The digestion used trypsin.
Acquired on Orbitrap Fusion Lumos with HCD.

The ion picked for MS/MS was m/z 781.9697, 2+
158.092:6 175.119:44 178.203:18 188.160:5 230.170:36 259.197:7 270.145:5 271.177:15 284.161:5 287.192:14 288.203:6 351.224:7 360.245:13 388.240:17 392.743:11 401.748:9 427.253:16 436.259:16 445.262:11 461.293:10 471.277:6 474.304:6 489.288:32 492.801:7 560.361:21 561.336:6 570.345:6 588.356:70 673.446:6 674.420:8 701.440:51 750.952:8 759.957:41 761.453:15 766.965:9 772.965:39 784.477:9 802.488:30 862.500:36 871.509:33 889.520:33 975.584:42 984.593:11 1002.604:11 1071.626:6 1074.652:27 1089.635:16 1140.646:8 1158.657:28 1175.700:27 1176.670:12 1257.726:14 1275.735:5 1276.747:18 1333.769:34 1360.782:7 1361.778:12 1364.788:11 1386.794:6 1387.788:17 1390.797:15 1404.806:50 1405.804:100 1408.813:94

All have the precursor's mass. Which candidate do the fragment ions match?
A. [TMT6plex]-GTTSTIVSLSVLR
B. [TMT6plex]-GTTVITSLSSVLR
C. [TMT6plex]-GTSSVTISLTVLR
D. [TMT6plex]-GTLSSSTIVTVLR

Answer: B
b and y ions matched to peaks: 15 for A, 22 for B, 9 for C and 10 for D.

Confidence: high, 99%
Fragment matches: y1-17 at 158.092; y1 at 175.119; cleaved tag at 230.170; a1 at 259.197; y2-17 at 271.177; b1 at 287.192; y2 at 288.203; a2 at 360.245; b2 at 388.240; a3 at 461.293; b3-18 at 471.277; y4 at 474.304; b3 at 489.288; a4 at 560.361; y5 at 561.336; b4-18 at 570.345; b4 at 588.356; a5 at 673.446; y6 at 674.420; b5 at 701.440; y7 at 761.453; precursor-18^2 at 772.965; b6-18 at 784.477; b6 at 802.488; y8 at 862.500; b7-18 at 871.509; b7 at 889.520; y9 at 975.584; b8-18 at 984.593; b8 at 1002.604; b9-18 at 1071.626; y10 at 1074.652; b9 at 1089.635; b10-18 at 1158.657; y11 at 1175.700; b10 at 1176.670; b11-18 at 1257.726; b11 at 1275.735; y12 at 1276.747